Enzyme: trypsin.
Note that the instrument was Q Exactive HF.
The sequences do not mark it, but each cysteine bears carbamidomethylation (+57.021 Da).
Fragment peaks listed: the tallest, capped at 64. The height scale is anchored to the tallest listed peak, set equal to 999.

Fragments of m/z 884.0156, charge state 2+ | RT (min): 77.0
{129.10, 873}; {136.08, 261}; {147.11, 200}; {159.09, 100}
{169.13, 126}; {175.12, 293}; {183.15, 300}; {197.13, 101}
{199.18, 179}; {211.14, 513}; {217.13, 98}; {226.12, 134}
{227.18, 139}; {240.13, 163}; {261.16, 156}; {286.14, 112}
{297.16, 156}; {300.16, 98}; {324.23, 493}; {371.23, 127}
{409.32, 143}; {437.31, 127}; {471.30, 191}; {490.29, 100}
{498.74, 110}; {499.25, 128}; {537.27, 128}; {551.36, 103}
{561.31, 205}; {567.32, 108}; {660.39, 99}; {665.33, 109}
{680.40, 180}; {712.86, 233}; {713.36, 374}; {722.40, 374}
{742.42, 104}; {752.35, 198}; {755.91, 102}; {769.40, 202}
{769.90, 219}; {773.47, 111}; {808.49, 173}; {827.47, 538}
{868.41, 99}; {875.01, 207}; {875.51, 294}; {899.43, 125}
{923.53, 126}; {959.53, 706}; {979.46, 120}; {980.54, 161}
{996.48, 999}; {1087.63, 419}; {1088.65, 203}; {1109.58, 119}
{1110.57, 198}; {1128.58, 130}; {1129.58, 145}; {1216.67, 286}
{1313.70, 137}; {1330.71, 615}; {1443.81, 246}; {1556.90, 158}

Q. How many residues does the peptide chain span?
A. It contains 16 residues.

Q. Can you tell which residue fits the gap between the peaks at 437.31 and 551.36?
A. Taking the difference yields 114.05, in agreement with asparagine (N), residue mass 114.04.

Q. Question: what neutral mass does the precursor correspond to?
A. Applying (m/z − 1.00728) × 2 yields 1766.017 Da.

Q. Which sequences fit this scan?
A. LPIINEKGELVALMAR - confident, 99%

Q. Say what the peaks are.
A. y1 = 175.12, a2 = 183.15, II-CO internal = 199.18, b2 = 211.14, II internal = 227.18, GEL internal = 300.16, b3 = 324.23, a4 = 409.32, b4 = 437.31, y4 = 490.29, b5 = 551.36, y5 = 561.31, PIINE internal = 567.32, y6 = 660.39, b6 = 680.40, y13^2 = 722.40, y7 = 773.47, b7 = 808.49, y15^2 = 827.47, p-H2O^2 = 875.01, p-NH3^2 = 875.51, y9 = 959.53, y10 = 1087.63, y11 = 1216.67, y12-NH3 = 1313.70, y12 = 1330.71, y13 = 1443.81, y14 = 1556.90
Likely co-fragmented peptide: IKEWVDKNDPGAALIPFSGAFENK, 3+, precursor 882.79. Ions: y1 = 147.11, y2 = 261.16, b3 = 371.23, y4 = 537.27, y6 = 665.33, y7 = 752.35, y8 = 899.43, y9 = 996.48